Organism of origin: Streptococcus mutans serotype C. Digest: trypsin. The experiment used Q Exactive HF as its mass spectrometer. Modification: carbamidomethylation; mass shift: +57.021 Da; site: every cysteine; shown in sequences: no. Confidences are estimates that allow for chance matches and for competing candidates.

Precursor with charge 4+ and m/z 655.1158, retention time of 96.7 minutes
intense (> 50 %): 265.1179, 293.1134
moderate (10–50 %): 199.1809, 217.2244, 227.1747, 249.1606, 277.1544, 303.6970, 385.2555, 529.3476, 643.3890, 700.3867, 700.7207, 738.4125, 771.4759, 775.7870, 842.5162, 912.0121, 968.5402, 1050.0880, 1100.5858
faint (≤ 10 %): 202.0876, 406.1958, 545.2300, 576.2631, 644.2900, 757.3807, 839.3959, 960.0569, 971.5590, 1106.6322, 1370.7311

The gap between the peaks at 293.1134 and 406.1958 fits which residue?
A difference of 113.0824 is observed; it matches leucine or isoleucine (L/I), residue mass 113.0841.

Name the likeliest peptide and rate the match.
1. YEILYIIRPNIEEEAKNALVAR (99%)

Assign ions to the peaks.
internal IL-28 at 199.18, internal IL at 227.17, internal LY-28 at 249.16, a2 at 265.12, internal LY at 277.15, b2 at 293.11, b3 at 406.20, y5 at 529.35, y6 at 643.39, y18(3+) at 700.39, y18(3+) iso1 at 700.72, y7 at 771.48, y20(3+) at 775.79, y8 at 842.52, y16(2+) at 912.01, y17-17(2+) at 960.06, y17(2+) at 968.54, y9 at 971.56, y18(2+) at 1050.09, y10 at 1100.59, y19(2+) at 1106.63

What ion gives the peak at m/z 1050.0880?
The peak at m/z 1050.0880 is y18(2+): the last 18 residues (YIIRPNIEEEAKNALVAR), charge 2+.